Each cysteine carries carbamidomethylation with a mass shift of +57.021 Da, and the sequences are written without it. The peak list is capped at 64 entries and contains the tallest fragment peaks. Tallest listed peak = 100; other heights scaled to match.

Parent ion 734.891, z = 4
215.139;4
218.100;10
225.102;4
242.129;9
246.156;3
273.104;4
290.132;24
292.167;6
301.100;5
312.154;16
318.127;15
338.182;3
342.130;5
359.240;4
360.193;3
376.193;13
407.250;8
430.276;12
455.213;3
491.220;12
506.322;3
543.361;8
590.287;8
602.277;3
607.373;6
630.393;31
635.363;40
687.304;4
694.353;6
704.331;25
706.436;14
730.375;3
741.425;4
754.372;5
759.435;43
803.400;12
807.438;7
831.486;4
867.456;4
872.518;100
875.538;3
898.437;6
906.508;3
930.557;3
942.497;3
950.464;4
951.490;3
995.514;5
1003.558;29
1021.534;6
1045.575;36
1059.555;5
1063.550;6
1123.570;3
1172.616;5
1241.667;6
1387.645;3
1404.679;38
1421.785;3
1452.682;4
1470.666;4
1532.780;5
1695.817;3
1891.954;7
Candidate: RLHVEVPVDPVYKPEDLFVNVDSNR
Certainty: 90%
Alternatives: nothing close
Formula: C132H206N36O40
Calculated mass: 2935.5192 Da
Bond coverage: 16 of 24
Protein: Major egg antigen (A0A5K4F387)
Protein positions: 268-292
Peak annotations: 635.363 = b5 | 1404.679 = y12 | 1045.575 = b9 | 704.331 = y6 | 312.154 = int(PVD) | 376.193 = y3 | 491.220 = y4 | 803.400 = y7 | 590.287 = y5 | 407.250 = b3 | 1891.954 = y16 | 1063.550 = y9 | 342.130 = int(PED) | 1532.780 = y13 | 687.304 = y6-NH3 | 950.464 = y8 | 831.486 = b7 | 455.213 = int(PEDL) | 506.322 = b4 | 360.193 = int(PVY) | 1695.817 = y14 | 730.375 = prec-H2O++++ | 1387.645 = y12-NH3 | 602.277 = int(PEDLF) | 930.557 = b8

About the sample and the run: Derived from Schistosoma mansoni. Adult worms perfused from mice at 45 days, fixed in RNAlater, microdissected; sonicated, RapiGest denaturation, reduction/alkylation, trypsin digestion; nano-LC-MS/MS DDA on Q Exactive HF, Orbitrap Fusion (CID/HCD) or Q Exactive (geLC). Protease for the digest: trypsin.